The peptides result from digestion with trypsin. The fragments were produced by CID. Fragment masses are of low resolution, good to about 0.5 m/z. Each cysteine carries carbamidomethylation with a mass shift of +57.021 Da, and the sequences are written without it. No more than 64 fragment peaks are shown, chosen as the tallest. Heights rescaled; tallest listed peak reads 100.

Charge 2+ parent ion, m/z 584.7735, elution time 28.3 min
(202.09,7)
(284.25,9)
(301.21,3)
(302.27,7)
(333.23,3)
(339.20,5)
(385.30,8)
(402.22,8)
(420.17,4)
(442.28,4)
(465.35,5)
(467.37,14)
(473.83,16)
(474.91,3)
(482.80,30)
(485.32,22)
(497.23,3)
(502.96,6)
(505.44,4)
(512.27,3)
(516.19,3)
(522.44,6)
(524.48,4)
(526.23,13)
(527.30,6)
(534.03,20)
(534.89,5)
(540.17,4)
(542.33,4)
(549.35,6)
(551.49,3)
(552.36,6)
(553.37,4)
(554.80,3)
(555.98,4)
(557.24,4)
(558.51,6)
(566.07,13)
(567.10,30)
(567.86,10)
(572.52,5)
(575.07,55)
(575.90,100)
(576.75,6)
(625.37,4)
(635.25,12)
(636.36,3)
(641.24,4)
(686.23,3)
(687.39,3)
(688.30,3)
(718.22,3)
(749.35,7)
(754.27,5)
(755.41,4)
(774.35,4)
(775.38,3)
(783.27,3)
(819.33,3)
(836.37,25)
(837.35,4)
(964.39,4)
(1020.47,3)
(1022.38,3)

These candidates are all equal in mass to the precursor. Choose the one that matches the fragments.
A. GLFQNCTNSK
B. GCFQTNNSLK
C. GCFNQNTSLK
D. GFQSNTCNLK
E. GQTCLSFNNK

GFQSNTCNLK, candidate D. b and y ions matched: 2 for A, 4 for B, 3 for C, 10 for D and 3 for E.

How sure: very strong, 99%
Ions assigned: {"parent-H2O++": 575.90, "y8++": 482.80, "y7": 836.37, "y8-H2O++": 473.83, "y5 or b6": 635.25, "b4-H2O": 402.22, "y6": 749.35, "y7 isotope": 837.35, "y8": 964.39, "b4": 420.17, "y7-NH3": 819.33, "b9": 1022.38, "b3": 333.23}